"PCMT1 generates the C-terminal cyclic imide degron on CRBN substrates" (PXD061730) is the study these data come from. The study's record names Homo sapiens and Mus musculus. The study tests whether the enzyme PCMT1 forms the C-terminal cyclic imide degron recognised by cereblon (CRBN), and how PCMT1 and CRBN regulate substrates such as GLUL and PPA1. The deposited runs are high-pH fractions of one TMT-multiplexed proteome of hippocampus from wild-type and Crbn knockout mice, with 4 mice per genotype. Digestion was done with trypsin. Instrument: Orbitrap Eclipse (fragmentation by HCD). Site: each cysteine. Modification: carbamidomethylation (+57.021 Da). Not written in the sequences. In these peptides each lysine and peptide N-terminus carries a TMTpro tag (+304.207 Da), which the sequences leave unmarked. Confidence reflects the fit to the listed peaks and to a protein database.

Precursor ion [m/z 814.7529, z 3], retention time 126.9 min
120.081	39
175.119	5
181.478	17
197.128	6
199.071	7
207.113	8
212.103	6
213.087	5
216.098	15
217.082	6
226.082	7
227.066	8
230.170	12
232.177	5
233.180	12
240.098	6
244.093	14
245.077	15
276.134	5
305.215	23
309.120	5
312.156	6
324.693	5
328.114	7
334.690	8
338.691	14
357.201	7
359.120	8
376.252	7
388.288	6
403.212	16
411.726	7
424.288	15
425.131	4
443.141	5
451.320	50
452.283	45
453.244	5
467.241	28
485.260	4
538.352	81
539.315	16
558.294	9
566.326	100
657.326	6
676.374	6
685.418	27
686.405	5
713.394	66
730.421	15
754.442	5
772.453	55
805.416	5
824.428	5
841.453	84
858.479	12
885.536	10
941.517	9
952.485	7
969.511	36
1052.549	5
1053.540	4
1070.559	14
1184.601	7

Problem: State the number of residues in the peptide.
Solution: Its length is 15 residues.

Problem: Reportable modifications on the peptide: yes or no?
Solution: Negative.

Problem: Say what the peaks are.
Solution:
120.081  immonium F
216.098  TN internal
217.082  ED-CO internal
226.082  NE-H2O internal
227.066  ED-H2O internal
244.093  NE internal
245.077  ED internal
276.134  FQ internal
305.215  cleaved tag
359.120  NED internal
424.288  a1
451.320  y1
452.283  b1
538.352  y2
566.326  b2
685.418  y3
713.394  b3
754.442  y4-H2O
772.453  y4
824.428  b4-NH3
841.453  b4
885.536  y5
941.517  a5
952.485  b5-NH3
969.511  b5
1052.549  b6-H2O
1053.540  b6-NH3
1070.559  b6
1184.601  b7

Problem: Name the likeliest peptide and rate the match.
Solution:
1) FNFQQTNEDELSFSK: 99%

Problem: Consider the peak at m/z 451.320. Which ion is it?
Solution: Peak m/z 451.320 -> y1: the last residue (K), charge 1+.

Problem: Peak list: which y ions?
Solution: y1, y2, y3, y4 and y5.

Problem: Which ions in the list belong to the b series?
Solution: b1, b2, b3, b4, b5, b6 and b7.

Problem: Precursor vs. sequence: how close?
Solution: Expected m/z 814.7526; deviation +0.4 ppm.